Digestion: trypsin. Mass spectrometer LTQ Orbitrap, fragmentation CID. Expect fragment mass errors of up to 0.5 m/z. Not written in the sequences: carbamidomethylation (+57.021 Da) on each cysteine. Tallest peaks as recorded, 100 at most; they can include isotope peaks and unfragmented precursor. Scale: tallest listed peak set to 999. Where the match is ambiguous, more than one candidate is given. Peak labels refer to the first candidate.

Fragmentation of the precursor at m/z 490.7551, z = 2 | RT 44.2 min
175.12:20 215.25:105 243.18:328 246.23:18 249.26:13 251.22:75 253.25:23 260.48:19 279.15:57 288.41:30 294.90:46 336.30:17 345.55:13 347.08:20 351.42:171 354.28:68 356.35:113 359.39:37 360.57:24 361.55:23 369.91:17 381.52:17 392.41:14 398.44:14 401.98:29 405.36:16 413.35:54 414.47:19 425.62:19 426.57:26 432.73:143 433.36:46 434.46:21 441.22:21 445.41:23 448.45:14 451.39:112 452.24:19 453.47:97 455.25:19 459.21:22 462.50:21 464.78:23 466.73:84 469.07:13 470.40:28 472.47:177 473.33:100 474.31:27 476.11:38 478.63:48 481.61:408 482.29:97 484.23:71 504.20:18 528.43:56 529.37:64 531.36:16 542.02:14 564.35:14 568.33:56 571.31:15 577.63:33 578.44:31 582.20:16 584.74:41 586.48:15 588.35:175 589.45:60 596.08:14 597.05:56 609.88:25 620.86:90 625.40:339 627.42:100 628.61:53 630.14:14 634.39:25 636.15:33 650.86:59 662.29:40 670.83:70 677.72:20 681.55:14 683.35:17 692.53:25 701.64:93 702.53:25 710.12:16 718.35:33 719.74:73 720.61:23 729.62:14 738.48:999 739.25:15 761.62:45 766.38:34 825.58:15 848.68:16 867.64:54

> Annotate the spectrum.
738.48: y6 | 481.61: parent-H2O(2+) | 625.40: y5 | 243.18: b2 | 356.35: b3 | 215.25: a2 | 568.33: y4 | 413.35: b4 | 175.12: y1 | 414.47: b4 iso1

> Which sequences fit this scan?
LEIGTEYR
ID confidence: fairly high, 85%
Lower-ranked matches: DYLHYIR selected as M+1 (very low, 10%)